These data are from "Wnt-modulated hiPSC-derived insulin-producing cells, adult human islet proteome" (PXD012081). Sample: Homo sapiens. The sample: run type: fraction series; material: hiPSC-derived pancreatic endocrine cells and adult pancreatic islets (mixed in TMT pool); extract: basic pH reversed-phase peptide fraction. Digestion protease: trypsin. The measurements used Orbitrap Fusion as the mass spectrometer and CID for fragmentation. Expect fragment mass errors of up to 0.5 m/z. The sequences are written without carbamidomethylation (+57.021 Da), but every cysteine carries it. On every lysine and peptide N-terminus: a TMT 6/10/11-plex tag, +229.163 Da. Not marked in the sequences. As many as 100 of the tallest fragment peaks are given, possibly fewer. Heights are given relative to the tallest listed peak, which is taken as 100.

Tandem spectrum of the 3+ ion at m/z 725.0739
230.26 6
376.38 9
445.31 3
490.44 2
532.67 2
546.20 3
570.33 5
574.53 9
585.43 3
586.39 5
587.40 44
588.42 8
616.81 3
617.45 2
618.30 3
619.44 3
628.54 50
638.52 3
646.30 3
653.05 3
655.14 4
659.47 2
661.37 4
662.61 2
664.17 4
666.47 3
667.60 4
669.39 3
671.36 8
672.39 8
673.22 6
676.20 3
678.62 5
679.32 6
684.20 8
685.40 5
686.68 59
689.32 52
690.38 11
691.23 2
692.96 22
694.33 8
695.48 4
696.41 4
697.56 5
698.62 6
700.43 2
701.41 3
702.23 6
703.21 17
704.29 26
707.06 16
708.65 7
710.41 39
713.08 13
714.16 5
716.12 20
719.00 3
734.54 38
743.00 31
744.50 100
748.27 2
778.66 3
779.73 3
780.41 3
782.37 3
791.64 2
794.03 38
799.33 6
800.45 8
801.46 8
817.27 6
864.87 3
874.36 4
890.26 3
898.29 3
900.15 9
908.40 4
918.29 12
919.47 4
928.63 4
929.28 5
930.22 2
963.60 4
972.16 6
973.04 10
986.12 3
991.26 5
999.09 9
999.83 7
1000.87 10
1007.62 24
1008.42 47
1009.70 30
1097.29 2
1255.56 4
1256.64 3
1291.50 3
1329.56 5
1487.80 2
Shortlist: {"SGAEDQTPKDVPNK": 0.99}
Modified residues: only the fixed ones
Elemental formula: C85[13C]12H160N21[15N]3O31
Calculated mass: 2172.1995 Da
Precursor error: +0.2 ppm
Matched intensity: 44%
Backbone bonds with an ion: 11 of 13
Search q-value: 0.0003
From protein: Trans-Golgi network integral membrane protein 2 (TGOLN2, O43493)
Organism: Homo sapiens
Observed mass: 2172.200 Da
Stretches of unproven order: G2-A3, P8-K9
Marked peaks: 744.50 (b(10)^2), 686.68 (y(4) or b(9)^2), 689.32 (b(5)), 628.54 (y(7)^2), 587.40 (y(3)), 794.03 (b(11)^2), 743.00 (y(9)^2), 918.29 (b(7)), 690.38 (b(5) 13C), 574.53 (b(4)), 376.38 (y(1)), 588.42 (y(3) 13C), 801.46 (y(5)), 671.36 (b(5)-H2O), 817.27 (b(6)), 929.28 (y(13)^2), 919.47 (b(7) 13C), 445.31 (b(3)), 490.44 (y(2)), 1487.80 (b(10))